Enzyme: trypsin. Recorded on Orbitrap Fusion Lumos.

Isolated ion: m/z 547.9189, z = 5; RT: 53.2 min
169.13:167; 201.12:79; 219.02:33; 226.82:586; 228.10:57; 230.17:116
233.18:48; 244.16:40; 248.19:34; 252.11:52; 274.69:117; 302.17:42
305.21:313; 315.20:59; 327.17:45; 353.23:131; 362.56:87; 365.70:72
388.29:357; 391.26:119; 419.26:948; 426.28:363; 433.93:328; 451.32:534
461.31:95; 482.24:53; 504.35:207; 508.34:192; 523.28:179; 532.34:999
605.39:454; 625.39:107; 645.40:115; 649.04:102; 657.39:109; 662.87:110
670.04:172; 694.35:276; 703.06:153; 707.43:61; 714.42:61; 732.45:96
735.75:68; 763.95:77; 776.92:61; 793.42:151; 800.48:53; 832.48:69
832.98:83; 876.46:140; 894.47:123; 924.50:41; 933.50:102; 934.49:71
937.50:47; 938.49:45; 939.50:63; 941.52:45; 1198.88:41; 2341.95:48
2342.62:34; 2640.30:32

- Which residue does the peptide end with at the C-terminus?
  Lysine (K)

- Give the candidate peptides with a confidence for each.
  * [+304.2071]-NIPVGSTVHNVEM[+15.9949]K[+304.2071]PGK[+304.2071], high

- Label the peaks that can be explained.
  201.12 is internal-TV | 252.11 is internal-HN | 305.21 is cleaved tag | 391.26 is a1 | 419.26 is b1 | 451.32 is y1 | 504.35 is a2 | 508.34 is y2 | 532.34 is b2 | 605.39 is y3 | 625.39 is y6-CH4SO²⁺ | 657.39 is y6²⁺ | 670.04 is y13³⁺ | 703.06 is y14³⁺ | 763.95 is y8²⁺ | 800.48 is y9-CH4SO²⁺ | 832.48 is y9²⁺ | 832.98 is y9²⁺ iso1

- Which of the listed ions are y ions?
  y1, y2, y3, y6, y8, y9, y13 and y14.

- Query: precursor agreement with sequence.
  Calc. m/z 547.9197, error -1.5 ppm.